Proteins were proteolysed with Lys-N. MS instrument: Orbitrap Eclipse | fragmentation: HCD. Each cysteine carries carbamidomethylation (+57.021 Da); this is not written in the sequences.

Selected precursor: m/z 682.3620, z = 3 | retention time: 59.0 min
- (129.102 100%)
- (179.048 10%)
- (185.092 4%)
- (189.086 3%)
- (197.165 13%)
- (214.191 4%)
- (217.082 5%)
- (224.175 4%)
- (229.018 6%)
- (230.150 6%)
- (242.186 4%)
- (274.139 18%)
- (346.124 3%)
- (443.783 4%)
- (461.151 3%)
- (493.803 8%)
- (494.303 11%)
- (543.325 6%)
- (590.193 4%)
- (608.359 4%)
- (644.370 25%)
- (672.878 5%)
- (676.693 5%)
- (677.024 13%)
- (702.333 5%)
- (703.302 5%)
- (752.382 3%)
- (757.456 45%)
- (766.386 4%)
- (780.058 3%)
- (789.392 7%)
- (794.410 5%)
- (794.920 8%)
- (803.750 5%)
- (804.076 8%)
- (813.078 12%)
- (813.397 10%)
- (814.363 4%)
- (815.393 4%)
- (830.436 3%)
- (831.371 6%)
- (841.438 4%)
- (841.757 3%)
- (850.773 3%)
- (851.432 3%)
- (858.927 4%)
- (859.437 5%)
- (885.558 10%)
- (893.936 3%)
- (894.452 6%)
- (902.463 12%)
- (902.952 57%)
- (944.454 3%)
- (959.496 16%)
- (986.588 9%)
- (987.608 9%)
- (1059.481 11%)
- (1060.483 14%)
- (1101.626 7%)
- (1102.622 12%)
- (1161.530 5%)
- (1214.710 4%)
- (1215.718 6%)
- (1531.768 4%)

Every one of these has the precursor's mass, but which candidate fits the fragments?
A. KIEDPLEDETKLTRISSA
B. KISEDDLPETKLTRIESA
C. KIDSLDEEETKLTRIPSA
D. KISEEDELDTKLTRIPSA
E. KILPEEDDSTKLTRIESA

Answer: D

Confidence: 99%
Fragment matches:
214.191,a2
224.175,b2-18
242.186,b2
274.139,y3
346.124,int(SEE)
461.151,int(SEED)
493.803,y9(2+)
543.325,y5
644.370,y6
676.693,parent-17(3+)
702.333,b6
757.456,y7
794.410,y14(2+)
831.371,b7
858.927,y15(2+)
859.437,y15(2+) isotope
885.558,y8
893.936,y16-17(2+)
944.454,b8
986.588,y9
1059.481,b9
1060.483,b9 isotope
1101.626,y10
1214.710,y11
1215.718,y11 isotope